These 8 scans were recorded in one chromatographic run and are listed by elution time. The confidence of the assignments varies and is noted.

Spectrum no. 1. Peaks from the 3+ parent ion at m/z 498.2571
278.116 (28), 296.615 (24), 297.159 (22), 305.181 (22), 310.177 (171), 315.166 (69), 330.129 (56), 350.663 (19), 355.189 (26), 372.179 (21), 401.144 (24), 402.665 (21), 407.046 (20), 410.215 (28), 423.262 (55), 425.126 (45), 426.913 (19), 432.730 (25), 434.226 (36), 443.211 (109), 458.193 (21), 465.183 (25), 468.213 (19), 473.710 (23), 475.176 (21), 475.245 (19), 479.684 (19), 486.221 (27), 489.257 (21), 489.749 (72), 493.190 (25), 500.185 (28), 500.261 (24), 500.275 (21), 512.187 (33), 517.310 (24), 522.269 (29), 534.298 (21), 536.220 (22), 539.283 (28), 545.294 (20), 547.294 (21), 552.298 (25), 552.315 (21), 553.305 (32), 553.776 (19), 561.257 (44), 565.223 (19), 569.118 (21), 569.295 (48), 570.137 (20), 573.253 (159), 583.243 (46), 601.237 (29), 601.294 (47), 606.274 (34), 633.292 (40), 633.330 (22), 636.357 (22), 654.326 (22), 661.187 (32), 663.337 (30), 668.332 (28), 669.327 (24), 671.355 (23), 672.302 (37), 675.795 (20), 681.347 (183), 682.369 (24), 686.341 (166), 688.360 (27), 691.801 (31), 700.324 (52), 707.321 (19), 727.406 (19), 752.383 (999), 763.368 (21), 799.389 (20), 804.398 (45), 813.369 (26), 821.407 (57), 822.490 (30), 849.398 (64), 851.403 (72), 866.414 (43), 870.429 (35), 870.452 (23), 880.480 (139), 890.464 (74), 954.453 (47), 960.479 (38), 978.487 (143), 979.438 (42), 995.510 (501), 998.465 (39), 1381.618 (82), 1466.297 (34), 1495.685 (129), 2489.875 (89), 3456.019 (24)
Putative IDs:
1. RGHFDKAEELYK (confidence 98%)
PTMs: none | Calculated monoisotopic mass: 1491.7470 Da | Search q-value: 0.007 | Protein match: Multifunctional fusion protein (IZO911_LOCUS13152, A0A814AV26) | Order taken from the database: R1-F4, Y11-K12
Ion assignments:
310.177  y2
423.262  y3
681.347  y5
752.383  y6
880.480  y7
995.510  y8
534.298  y4-H2O
663.337  y5-H2O
978.487  y8-NH3
489.257  y8-H2O^2
489.749  y8-NH3^2
315.166  internal-DKA
330.129  internal-AEE
372.179  internal-EEL
Probable co-eluting peptide: IC[Carbamidomethyl]DHVAVHEESAK, 3+, precursor 498.91. Ions: y3 305.181, y4 434.226, y6 700.324, y8 870.429, y12 1381.618

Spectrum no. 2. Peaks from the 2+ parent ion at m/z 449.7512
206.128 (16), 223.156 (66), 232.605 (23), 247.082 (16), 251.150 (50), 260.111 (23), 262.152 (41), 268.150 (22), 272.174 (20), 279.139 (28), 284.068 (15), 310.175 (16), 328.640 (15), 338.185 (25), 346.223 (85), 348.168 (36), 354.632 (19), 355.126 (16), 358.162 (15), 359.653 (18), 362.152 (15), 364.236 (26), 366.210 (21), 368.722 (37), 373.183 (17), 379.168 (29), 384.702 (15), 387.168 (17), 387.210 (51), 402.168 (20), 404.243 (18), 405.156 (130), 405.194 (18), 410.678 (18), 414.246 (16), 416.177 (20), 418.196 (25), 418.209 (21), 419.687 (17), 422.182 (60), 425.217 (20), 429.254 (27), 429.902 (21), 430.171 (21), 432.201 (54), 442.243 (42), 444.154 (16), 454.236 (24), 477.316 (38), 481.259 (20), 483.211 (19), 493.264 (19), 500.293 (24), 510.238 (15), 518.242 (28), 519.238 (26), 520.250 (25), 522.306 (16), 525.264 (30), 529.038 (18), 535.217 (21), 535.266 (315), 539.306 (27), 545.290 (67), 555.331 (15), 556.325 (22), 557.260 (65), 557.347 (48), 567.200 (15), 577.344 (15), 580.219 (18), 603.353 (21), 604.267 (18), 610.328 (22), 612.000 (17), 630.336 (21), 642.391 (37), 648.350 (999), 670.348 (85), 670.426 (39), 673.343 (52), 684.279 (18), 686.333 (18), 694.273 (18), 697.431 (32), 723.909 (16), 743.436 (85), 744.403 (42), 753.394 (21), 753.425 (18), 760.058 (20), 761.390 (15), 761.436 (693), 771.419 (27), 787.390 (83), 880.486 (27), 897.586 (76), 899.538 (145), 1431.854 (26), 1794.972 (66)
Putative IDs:
1. HLILC[Carbamidomethyl]SR (confidence 90%)
PTMs: carbamidomethylation on C5 | Calculated monoisotopic mass: 897.4855 Da | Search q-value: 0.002 | Order taken from the database: S6-R7
Ion assignments:
262.152  y2
422.182  y3
535.266  y4
648.350  y5
761.436  y6
251.150  b2
364.236  b3
477.316  b4
405.156  y3-NH3
518.242  y4-NH3
630.336  y5-H2O
744.403  y6-NH3
346.223  b3-H2O
310.175  b5-H2O^2
223.156  a2
500.293  internal-LILC[Carbamidomethyl]

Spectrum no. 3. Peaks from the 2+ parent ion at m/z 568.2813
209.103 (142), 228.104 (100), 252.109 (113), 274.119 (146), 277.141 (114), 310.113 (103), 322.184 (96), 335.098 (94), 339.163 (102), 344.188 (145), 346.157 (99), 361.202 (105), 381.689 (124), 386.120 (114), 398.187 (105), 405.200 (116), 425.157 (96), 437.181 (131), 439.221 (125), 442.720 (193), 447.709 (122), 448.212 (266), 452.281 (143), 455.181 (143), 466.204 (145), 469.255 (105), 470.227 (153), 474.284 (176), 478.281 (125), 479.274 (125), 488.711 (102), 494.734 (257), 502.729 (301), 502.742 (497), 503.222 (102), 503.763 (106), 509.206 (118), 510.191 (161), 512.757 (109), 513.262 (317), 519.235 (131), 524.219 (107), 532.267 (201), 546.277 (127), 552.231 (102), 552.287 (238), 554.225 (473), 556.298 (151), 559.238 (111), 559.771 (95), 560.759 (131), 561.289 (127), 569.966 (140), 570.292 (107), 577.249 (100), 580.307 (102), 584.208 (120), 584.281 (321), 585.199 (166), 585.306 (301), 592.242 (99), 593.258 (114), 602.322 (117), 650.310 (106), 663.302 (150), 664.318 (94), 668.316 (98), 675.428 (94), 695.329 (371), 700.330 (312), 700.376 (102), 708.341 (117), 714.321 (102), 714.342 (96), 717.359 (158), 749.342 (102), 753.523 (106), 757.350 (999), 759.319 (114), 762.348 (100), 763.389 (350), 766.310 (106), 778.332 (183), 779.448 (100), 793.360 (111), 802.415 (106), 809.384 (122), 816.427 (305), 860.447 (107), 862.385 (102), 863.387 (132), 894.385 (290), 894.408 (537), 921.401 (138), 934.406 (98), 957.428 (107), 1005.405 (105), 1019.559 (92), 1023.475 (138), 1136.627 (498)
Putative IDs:
1. IQHGDYFAGK (confidence 80%)
Ion assignments:
585.306  y5
700.330  y6
757.350  y7
894.408  y8
447.709  y8^2
714.321  b6
502.729  y9-H2O^2
503.222  y9-NH3^2
361.202  b3-H2O
559.771  p-NH3^2

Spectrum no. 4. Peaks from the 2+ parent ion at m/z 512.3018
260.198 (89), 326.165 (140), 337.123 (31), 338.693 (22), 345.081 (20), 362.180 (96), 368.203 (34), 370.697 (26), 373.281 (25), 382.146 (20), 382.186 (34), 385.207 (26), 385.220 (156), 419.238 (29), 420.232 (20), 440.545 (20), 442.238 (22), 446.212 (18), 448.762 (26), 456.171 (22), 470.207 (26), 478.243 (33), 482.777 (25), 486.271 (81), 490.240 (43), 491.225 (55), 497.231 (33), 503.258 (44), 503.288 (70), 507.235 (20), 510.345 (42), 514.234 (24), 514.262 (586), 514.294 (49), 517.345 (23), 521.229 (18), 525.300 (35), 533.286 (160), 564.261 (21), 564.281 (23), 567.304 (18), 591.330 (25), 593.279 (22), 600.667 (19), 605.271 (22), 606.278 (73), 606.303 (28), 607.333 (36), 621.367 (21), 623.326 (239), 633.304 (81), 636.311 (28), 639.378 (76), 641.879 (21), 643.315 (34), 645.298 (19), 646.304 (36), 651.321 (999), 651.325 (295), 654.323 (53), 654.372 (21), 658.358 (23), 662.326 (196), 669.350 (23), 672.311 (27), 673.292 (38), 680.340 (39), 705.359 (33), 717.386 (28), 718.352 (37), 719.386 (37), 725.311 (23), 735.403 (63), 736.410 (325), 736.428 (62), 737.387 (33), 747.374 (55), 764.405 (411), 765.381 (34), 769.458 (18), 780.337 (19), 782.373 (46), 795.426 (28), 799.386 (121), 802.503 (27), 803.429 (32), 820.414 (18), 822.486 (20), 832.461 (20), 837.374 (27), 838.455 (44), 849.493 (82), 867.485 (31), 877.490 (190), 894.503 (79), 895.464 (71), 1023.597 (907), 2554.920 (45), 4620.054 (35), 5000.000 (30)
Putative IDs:
1. RLDEHLLK (confidence 95%)
PTMs: none | Calculated monoisotopic mass: 1022.5873 Da | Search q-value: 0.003 | Order taken from the database: R1-D3
Ion assignments:
260.198  y2
373.281  y3
510.345  y4
639.378  y5
385.220  b3
514.262  b4
651.321  b5
326.165  b5^2
764.405  b6
877.490  b7
621.367  y5-H2O
737.387  y6-NH3
497.231  b4-NH3
747.374  b6-NH3
486.271  a4
623.326  a5
736.410  a6
849.493  a7
1023.597  p

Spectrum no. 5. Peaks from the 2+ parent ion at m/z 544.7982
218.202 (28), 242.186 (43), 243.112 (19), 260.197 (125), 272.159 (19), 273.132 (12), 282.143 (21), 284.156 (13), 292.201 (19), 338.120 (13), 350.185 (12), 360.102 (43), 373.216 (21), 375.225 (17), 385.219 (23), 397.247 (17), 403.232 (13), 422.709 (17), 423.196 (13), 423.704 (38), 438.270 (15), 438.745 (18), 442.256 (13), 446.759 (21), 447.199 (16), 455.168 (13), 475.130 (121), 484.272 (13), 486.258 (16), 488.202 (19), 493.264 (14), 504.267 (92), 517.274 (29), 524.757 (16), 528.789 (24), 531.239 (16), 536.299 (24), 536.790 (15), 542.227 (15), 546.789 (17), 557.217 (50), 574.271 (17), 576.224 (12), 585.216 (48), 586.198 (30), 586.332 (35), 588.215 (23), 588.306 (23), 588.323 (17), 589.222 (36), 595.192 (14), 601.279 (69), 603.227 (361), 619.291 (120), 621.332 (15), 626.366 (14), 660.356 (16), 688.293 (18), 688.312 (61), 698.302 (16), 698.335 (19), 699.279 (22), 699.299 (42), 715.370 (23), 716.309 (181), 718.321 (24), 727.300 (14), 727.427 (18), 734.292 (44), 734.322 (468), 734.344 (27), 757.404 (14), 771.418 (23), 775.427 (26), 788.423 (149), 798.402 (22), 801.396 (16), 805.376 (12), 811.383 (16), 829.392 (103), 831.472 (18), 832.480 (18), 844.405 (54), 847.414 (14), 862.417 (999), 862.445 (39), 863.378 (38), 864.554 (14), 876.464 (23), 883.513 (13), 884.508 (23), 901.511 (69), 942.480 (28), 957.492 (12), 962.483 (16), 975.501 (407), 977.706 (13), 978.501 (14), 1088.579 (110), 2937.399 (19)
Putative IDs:
1. ILKDDEDLK (confidence 65%)
2. ILKDDEDIK (confidence 35%)
I/L variants: identical fragment masses.
Ion assignments, taking the likeliest candidate:
260.197  y2
375.225  y3
504.267  y4
619.291  y5
734.322  y6
862.417  y7
975.501  y8
829.392  b7
942.480  b8
242.186  y2-H2O
486.258  y4-H2O
601.279  y5-H2O
716.309  y6-H2O
844.405  y7-H2O
422.709  y7-H2O^2
423.196  y7-NH3^2
957.492  y8-H2O
811.383  b7-H2O
801.396  a7
1088.579  p
360.102  internal-DDE
475.130  internal-DDED
488.202  internal-KDDE

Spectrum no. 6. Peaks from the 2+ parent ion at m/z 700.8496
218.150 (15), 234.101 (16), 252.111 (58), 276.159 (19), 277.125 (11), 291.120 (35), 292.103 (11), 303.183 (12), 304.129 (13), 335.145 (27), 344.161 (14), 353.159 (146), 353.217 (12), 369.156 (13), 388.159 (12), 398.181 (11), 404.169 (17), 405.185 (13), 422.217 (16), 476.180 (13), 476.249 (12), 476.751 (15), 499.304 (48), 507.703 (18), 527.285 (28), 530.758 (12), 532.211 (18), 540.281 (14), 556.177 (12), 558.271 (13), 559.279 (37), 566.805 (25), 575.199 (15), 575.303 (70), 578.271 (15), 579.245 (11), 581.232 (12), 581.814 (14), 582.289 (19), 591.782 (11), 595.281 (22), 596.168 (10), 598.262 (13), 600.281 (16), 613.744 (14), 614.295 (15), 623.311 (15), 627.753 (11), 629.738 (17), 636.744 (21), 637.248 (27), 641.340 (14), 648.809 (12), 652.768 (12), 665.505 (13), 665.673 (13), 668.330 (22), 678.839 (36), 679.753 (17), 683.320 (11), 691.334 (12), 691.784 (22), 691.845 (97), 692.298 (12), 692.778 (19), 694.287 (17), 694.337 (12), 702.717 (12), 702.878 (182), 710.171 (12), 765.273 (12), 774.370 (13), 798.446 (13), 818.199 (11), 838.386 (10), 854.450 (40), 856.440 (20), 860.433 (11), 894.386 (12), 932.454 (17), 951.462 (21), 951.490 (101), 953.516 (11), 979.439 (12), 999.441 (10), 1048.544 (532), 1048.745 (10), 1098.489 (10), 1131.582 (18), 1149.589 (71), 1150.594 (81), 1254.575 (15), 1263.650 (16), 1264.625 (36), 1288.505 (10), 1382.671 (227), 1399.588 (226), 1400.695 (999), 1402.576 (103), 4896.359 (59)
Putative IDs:
1. HNTPPPEENPLR (confidence 95%)
PTMs: none | Calculated monoisotopic mass: 1399.6844 Da | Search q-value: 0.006 | Order taken from the database: P6-E8, N9-R12
Ion assignments:
499.304  y4
854.450  y7
951.490  y8
476.249  y8^2
1048.544  y9
1149.589  y10
575.303  y10^2
1263.650  y11
252.111  b2
353.159  b3
1131.582  y10-H2O
623.311  y11-H2O^2
234.101  b2-H2O
335.145  b3-H2O
999.441  b9-NH3
691.845  p-H2O^2
1400.695  p
1150.594  y10 M+1

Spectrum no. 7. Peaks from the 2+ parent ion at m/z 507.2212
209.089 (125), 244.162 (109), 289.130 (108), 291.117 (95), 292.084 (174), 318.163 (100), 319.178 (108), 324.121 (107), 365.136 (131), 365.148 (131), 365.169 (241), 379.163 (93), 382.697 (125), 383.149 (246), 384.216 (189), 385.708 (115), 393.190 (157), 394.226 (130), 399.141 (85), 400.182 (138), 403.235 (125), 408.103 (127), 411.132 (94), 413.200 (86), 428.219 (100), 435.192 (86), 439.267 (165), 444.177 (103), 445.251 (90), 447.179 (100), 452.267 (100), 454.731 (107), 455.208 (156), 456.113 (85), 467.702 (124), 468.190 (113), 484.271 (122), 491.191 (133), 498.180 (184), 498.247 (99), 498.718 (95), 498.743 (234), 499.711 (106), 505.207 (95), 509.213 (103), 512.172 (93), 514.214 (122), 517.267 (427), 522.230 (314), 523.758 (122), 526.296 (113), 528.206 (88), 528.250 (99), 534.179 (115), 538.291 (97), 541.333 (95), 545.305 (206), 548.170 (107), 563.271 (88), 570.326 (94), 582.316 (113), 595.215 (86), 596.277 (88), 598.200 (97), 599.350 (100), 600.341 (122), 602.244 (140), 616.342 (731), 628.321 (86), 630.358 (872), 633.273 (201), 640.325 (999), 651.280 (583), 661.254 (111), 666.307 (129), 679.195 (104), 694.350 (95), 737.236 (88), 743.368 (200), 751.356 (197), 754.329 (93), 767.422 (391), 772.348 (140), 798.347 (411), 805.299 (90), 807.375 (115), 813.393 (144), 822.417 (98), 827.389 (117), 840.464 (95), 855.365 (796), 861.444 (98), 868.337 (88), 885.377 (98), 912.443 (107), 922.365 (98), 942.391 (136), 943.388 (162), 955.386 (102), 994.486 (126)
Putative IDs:
1. ASGFEESMR (confidence 95%)
PTMs: none | Calculated monoisotopic mass: 1012.4284 Da | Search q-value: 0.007 | Order taken from the database: S7-R9
Ion assignments:
393.190  y3
522.230  y4
651.280  y5
798.347  y6
855.365  y7
942.391  y8
289.130  y2-NH3
505.207  y4-NH3
633.273  y5-H2O
498.718  p-NH3^2
943.388  y8 M+1

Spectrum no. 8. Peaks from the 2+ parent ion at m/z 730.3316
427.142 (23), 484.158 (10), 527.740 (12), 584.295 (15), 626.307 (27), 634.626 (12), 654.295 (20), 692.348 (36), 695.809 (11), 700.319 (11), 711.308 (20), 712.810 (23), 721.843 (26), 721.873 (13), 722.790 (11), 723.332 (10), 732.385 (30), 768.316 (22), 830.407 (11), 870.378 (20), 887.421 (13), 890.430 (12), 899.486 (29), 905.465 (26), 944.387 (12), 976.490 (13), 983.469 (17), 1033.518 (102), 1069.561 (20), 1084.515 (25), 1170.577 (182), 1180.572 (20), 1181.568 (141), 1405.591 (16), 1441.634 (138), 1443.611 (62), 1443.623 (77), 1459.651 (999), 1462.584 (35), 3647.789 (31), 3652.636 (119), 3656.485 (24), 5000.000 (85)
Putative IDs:
1. YDPTIEDC[Carbamidomethyl]YRK (confidence 90%)
PTMs: carbamidomethylation on C8 | Calculated monoisotopic mass: 1458.6449 Da | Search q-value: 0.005 | Order taken from the database: Y1-D2, E6-D7, C8-K11
Ion assignments:
626.307  y4
870.378  y6
983.469  y7
1084.515  y8
1181.568  y9
723.332  y5-H2O
1459.651  p

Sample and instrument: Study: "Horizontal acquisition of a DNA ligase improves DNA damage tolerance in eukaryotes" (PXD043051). Sampled organism(s): Adineta vaga. Conditions of this sample: material: whole animal soluble protein extract. Protein digestion was performed with trypsin. The experiment used timsTOF Pro as its mass spectrometer.